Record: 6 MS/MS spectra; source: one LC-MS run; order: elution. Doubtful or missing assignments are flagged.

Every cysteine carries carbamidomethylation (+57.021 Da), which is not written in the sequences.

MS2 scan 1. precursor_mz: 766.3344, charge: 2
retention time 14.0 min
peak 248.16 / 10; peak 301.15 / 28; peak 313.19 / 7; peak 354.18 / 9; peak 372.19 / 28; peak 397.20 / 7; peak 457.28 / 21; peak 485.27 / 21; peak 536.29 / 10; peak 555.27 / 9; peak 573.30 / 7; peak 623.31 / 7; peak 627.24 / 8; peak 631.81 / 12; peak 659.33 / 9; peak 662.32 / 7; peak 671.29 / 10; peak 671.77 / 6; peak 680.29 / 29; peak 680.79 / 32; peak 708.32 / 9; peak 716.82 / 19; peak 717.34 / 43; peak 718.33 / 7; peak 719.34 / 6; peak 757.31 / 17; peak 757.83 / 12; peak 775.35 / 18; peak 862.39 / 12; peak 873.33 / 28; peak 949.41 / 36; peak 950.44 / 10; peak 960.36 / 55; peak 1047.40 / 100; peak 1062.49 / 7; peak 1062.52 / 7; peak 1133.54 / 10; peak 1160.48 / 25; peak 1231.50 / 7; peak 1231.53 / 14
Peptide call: TAQALSSGSGS[+79.9663]QETK 60%; alternatively TAQALSSGS[+79.9663]GSQETK 30%
These differ only in where the modification sits.
Observed mass: 1530.654 Da
Marked peaks for the first candidate: y2 248.16 | y8 873.33 | y9 960.36 | y10 1047.40 | y11 1160.48 | y12 1231.53 | y13^2 680.29 | b3 301.15 | b4 372.19 | b5 485.27 | b7 659.33 | y7-H3PO4 718.33 | y8-H3PO4 775.35 | y9-H3PO4 862.39 | y10-H3PO4 949.41 | y11-H3PO4 1062.49 | y12-H3PO4 1133.54 | y13-H2O^2 671.29 | y13-NH3^2 671.77 | b4-H2O 354.18 | b6-NH3 555.27 | a5 457.28 | p-H3PO4^2 717.34 | p-NH3^2 757.83 | QAL internal 313.19 | y13^2+i 680.79

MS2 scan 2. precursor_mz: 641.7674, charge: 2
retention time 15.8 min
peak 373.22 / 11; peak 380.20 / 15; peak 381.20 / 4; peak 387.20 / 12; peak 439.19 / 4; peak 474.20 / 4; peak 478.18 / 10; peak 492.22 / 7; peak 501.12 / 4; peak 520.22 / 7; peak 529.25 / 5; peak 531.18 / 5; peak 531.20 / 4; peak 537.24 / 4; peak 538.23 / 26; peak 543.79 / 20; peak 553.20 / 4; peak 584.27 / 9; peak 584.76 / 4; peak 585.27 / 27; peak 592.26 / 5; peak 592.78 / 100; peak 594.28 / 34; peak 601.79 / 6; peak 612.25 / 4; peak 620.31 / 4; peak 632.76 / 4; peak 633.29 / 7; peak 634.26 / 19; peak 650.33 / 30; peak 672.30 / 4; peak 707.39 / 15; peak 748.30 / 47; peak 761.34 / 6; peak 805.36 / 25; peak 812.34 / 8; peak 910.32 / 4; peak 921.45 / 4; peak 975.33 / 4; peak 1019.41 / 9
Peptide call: RGPS[+79.9663]PPAS[+79.9663]PTR 90%
Modified residues: phosphorylation on S4 and phosphorylation on S8
Observed mass: 1281.520 Da
Marked peaks: y3 373.22 | y7 805.36 | b4 478.18 | b8 910.32 | y7-H3PO4 707.39 | b4-H3PO4 380.20 | b8-H3PO4 812.34 | p-H3PO4^2 592.78 | p-H2O^2 632.76

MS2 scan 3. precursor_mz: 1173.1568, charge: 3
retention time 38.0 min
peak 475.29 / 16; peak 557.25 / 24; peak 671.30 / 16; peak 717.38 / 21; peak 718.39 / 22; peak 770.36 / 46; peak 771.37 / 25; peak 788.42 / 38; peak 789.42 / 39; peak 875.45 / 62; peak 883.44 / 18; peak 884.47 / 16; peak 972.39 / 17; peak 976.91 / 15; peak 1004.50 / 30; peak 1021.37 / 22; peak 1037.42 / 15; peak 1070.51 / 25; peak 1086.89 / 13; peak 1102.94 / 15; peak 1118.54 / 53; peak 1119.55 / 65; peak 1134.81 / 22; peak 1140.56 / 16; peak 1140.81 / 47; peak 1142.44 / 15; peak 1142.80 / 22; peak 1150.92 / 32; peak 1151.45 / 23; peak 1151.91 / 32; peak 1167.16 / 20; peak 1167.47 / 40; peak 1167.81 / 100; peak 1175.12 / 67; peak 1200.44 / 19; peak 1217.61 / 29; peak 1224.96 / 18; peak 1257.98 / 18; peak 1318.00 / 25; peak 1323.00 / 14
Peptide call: KPDSENVLGEDES[+79.9663]SDDQDMEVNESAQNNLTK 50%; alternatively KPDSENVLGEDESS[+79.9663]DDQDMEVNESAQNNLTK 45%
These differ only in where the modification sits.
Observed mass: 3516.449 Da
Marked peaks for the first candidate: y4 475.29 | y6 717.38 | y7 788.42 | y8 875.45 | y9 1004.50 | y10 1118.54 | y11 1217.61 | y19^2 1102.94 | y20^2 1167.47 | y21^2 1224.96 | y23^2 1318.00 | b5 557.25 | b6 671.30 | b7 770.36 | b8 883.44 | b20^2 1150.92 | b21^2 1200.44 | b19-H3PO4^2 1037.42 | b21-H3PO4^2 1151.45 | p-H2O^3 1167.16 | y7+i 789.42 | y10+i 1119.55

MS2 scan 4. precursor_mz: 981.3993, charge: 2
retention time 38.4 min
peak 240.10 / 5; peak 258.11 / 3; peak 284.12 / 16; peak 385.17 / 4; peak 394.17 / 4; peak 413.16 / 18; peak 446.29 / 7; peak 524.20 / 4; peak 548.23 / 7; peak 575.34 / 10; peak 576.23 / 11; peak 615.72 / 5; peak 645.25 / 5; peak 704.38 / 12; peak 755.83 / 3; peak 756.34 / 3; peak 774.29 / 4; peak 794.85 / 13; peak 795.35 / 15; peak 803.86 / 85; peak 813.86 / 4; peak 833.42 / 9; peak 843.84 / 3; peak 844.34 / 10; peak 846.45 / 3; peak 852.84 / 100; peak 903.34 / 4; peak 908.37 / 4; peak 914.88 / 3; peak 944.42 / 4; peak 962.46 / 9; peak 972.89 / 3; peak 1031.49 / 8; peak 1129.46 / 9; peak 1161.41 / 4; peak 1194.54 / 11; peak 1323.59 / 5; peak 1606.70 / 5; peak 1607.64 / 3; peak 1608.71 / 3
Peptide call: EQPGEEYS[+79.9663]EEEESVLK 99%
Modified residues: phosphorylation on S8
Observed mass: 1960.784 Da
Marked peaks: y4 446.29 | y5 575.34 | y6 704.38 | y7 833.42 | y8 962.46 | y9 1129.46 | y13 1607.64 | y14^2 852.84 | b2 258.11 | y9-H3PO4 1031.49 | y10-H3PO4 1194.54 | y11-H3PO4 1323.59 | y14-H3PO4 1606.70 | y14-H3PO4^2 803.86 | y14-H2O^2 843.84 | y14-NH3^2 844.34 | y15-NH3^2 908.37 | b2-H2O 240.10 | b4-H2O 394.17 | b5-NH3 524.20 | p-NH3^2 972.89 | PGE internal 284.12 | PGEE internal 413.16 | PGEEY internal 576.23

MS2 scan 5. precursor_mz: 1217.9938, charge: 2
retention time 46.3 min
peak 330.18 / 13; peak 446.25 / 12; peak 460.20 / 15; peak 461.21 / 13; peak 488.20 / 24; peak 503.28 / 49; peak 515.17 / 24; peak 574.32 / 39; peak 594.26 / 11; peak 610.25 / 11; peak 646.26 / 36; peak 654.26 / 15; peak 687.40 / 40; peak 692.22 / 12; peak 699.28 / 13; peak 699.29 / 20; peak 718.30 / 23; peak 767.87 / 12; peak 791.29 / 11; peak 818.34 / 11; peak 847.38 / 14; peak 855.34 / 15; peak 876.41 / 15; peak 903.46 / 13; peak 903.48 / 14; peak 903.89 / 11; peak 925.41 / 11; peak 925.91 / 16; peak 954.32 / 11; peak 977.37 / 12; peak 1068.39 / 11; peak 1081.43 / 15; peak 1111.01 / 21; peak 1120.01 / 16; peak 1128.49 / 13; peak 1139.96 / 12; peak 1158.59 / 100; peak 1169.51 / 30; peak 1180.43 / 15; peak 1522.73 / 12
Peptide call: SDDGLSAAS[+79.9663]S[+79.9663]PEPGTSELAGEGLK 70%; alternatively SDDGLS[+79.9663]AASS[+79.9663]PEPGTSELAGEGLK 15%
These differ only in where the modification sits.
Observed mass: 2433.973 Da
Marked peaks for the first candidate: y4 446.25 | y5 503.28 | y6 574.32 | y7 687.40 | y9 903.48 | y12 1158.59 | b5 488.20 | b7 646.26 | y19-H3PO4^2 925.41 | b8-H2O 699.29 | a5 460.20 | y19-H3PO4^2+i 925.91

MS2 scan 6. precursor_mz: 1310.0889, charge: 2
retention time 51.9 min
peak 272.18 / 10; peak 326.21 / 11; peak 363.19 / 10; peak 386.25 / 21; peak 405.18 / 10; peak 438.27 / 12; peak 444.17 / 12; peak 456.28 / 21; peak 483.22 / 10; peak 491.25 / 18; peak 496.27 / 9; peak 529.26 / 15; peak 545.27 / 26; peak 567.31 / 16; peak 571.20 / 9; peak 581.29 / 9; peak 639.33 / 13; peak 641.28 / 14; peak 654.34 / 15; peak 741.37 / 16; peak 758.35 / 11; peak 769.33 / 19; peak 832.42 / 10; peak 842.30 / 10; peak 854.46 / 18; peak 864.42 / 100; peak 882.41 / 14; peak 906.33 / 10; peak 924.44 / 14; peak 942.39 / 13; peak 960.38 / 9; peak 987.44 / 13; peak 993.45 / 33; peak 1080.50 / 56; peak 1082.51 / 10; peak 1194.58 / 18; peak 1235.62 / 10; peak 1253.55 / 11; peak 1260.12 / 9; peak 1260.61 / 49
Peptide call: AILASESS[+79.9663]IETEDLSEPEFQSTR 30%; alternatively AILASESSIET[+79.9663]EDLSEPEFQSTR 30%; alternatively AILASES[+79.9663]SIETEDLSEPEFQSTR 25%; alternatively AILAS[+79.9663]ESSIETEDLSEPEFQSTR 5%
These differ only in where the modification sits.
Observed mass: 2618.163 Da
Marked peaks for the first candidate: y4 491.25 | y7 864.42 | y8 993.45 | y9 1080.50 | b5 456.28 | y15-NH3^2 882.41 | b5-H2O 438.27 | b6-H2O 567.31 | b7-H2O 654.34 | b8-H3PO4 741.37 | b9-H3PO4 854.46 | EFQ internal 405.18

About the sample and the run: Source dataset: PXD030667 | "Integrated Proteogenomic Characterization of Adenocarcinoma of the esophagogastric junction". organism=Homo sapiens. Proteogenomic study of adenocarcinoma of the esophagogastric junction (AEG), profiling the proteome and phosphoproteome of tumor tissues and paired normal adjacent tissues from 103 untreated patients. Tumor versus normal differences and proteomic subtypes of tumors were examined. Proteolytic enzyme: trypsin. Instrument of acquisition: autoflex.